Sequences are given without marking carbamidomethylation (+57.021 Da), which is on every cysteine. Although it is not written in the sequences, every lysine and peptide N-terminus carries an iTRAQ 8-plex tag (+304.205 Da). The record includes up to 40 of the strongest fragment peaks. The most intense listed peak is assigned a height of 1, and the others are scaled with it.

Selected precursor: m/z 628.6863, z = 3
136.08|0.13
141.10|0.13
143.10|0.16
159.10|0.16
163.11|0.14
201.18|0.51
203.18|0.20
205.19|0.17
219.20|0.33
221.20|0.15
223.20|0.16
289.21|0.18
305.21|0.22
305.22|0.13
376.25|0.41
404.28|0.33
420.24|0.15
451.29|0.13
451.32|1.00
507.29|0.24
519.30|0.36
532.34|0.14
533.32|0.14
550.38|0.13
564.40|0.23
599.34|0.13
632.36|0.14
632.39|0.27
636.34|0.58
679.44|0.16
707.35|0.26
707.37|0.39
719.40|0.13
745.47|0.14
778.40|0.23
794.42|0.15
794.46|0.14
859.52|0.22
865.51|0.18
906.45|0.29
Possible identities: {"AMEAAQLADDLK": 0.90}
Modified residues: only the fixed ones
Calculated mass: 1883.0284 Da
Explained intensity: 41%
Bond coverage: 10 of 11
Protein match: E3 ubiquitin protein ligase (RNF20, A0ABI7WNN5)
Position in protein: 878-889
Protein's organism: Felis catus
Order not shown by the fragments: L7-A8
Explained peaks:
451.32 y1
636.34 b3
376.25 b1
707.37 b4
906.45 b6
507.29 b2
778.40 b5
564.40 y2
305.21 whole tag
679.44 y3
794.46 y4

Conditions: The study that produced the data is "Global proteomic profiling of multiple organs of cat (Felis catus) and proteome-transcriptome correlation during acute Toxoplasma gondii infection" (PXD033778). organism=Felis catus. Sample details: time: 7 days post-infection. Digestion: trypsin. Instrument = TripleTOF 5600.